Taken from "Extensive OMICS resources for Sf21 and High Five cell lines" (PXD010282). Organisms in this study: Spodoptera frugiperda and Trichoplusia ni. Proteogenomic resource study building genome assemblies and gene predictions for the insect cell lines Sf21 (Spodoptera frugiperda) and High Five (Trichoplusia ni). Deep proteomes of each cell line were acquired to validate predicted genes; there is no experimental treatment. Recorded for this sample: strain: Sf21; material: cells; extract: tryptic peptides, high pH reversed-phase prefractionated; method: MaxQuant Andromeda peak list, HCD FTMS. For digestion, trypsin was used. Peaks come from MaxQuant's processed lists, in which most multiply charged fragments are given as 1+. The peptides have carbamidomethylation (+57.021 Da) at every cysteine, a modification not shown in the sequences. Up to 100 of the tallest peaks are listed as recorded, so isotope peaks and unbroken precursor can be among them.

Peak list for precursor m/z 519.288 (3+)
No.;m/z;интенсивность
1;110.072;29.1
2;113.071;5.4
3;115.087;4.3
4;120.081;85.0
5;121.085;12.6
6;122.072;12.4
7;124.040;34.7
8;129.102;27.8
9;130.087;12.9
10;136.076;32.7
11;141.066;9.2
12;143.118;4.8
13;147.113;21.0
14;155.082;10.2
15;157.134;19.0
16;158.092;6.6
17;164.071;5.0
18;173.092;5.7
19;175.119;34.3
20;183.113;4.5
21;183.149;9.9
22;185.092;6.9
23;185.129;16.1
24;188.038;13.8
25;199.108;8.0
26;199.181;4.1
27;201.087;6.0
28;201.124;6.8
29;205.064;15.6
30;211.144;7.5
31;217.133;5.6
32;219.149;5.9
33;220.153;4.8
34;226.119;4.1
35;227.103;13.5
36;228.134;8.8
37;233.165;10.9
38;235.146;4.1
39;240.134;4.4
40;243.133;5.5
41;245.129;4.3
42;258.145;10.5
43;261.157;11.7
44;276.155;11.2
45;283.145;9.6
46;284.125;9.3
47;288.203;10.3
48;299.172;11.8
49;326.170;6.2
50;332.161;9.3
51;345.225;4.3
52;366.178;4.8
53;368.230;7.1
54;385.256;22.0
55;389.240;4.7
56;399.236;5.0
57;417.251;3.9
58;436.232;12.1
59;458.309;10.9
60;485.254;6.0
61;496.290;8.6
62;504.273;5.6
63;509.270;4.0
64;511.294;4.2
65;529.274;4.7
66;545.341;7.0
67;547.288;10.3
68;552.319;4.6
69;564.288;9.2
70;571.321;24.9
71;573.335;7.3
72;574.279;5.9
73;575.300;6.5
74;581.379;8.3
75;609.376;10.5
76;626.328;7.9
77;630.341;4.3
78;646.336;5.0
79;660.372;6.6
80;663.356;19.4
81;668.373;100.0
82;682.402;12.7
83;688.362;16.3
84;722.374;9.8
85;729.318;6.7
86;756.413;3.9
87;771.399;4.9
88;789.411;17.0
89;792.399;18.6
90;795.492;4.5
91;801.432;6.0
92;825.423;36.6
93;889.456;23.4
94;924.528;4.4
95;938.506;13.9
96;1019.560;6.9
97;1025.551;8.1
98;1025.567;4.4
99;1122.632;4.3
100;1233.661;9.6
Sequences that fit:
- KSPSFIEVPGEPIR: confident
Formula: C71H114N18O21
Monoisotopic mass: 1554.8406 Da
Share of listed intensity explained: 34%
Bond coverage: 8 of 13
Precursor neutral mass: 1554.842 Da
Stretches of unproven order: K1-F5, G10-E11
Fragment annotation: 120.08 = F immonium, 121.09 = F immonium M+1, 158.09 = y1-NH3, 175.12 = y1, 199.11 = b2-NH3, 284.13 = PGE internal, 288.20 = y2, 326.17 = EVP internal, 332.16 = PSF internal, 368.23 = y3-NH3, 385.26 = y3, 436.23 = b8-NH3^2, 496.29 = y4-H2O, 529.27 = b5-H2O, 547.29 = b5, 571.32 = y5, 660.37 = b6, 668.37 = y6, 771.40 = b7-H2O, 789.41 = b7